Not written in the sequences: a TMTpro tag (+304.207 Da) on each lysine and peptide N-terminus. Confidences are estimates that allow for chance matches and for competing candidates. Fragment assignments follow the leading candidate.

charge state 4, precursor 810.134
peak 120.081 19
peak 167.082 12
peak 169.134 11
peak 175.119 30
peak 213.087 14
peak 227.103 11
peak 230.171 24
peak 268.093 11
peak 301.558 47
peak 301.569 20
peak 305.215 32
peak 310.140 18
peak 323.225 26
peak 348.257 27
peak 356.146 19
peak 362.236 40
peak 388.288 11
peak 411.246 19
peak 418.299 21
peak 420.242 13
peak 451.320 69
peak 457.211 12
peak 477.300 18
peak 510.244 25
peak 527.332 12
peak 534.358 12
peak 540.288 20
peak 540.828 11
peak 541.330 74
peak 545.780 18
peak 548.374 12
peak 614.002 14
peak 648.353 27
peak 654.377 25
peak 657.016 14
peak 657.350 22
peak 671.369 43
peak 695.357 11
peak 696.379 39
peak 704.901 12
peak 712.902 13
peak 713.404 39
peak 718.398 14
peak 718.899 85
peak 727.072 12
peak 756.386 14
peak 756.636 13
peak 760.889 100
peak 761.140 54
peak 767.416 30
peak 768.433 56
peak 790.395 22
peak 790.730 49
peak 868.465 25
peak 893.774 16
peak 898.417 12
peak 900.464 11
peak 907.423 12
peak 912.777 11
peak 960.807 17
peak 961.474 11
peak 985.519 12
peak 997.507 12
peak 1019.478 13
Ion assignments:
175.119  y1 +R
411.246  y3 +HV
540.288  y4 +E
696.379  y6 +GV
767.416  y7 +A
868.465  y8 +T
997.507  y9 +E
477.300  b3²⁺ +KSE
541.330  b4²⁺ +Q
654.377  b6²⁺ +PE
718.899  b7²⁺ +E
768.433  b8²⁺ +V
356.146  PEE internal
305.215  whole tag
Candidate: KSEQPEEVLS[Phospho]S[Phospho]EEETAGVEHVR
Assignment confidence: very high
Formula: C118[13C]14H217N31[15N]4O54P2
Theoretical neutral mass: 3236.5136 Da
Intensity explained: 31%
Bonds covered: 12 of 21
Protein's organism: Mus musculus

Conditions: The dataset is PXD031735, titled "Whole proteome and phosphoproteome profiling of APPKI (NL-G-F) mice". Source species: Mus musculus. Sample details: material: brain. Digest: trypsin. Setup: Q Exactive HF, HCD.